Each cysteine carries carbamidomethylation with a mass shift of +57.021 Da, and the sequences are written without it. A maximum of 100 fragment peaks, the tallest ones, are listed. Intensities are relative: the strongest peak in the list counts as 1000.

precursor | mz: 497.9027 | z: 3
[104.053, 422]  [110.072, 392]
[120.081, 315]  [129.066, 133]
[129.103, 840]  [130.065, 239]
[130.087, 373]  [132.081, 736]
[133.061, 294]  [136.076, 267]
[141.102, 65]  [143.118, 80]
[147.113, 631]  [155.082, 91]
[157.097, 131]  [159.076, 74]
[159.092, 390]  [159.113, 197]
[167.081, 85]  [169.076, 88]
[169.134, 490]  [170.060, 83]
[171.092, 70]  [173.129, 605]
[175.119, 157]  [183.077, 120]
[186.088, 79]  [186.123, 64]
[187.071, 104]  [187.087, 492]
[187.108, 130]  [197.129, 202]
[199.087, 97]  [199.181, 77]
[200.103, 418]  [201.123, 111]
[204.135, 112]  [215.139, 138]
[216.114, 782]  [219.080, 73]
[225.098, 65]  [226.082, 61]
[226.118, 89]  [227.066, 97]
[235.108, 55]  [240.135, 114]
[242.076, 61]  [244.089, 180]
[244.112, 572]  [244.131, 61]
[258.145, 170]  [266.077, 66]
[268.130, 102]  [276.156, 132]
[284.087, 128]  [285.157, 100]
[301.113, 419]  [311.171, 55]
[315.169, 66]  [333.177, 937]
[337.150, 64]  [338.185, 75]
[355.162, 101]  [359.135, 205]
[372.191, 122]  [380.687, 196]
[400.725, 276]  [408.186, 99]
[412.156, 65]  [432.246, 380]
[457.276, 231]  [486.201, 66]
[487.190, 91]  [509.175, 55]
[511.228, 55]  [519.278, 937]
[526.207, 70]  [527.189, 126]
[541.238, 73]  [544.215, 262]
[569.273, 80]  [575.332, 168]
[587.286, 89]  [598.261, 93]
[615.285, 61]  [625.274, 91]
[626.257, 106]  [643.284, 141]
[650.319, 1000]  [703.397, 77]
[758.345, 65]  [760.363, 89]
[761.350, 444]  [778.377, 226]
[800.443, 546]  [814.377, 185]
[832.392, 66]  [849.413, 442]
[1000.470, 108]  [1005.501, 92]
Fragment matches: {"immonium M": 104.053, "y_1-H2O": 129.103, "y_1-NH3": 130.087, "y_1": 147.113, "int GV": 157.097, "int GE-CO": 159.076, "immonium W": 159.092, "int SV-CO": 159.113, "int QG": 186.088, "int GE": 187.071, "int SV": 187.108, "int AQ": 200.103, "a_2": 216.114, "int MS": 219.080, "int SVG-H2O": 226.118, "int SVG": 244.131, "y_2-H2O": 258.145, "y_2": 276.156, "int QGV": 285.157, "int DQG": 301.113, "y_3-H2O": 315.169, "y_3": 333.177, "b_3": 359.135, "y_7-H2O^2": 380.687, "y_4": 432.246, "b_4": 487.190, "y_5": 519.278, "b_5-H2O": 526.207, "b_5-NH3": 527.189, "b_5": 544.215, "a_6": 615.285, "b_6-H2O": 625.274, "b_6-NH3": 626.257, "b_6": 643.284, "y_6": 650.319, "y_7-H2O": 760.363, "y_7-NH3": 761.350, "y_7": 778.377, "y_8-NH3": 832.392, "y_8": 849.413, "y_10": 1005.501}
Candidate: GWDQGVAQMSVGEK (prob. 99%)
Mods: none
Chemical formula: C63H98N18O22S
Share of listed intensity explained: 54%
Bond coverage: 11 of 13
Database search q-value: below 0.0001
Precursor neutral mass: 1490.686 Da

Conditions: enzyme=trypsin. Fragmentation: HCD.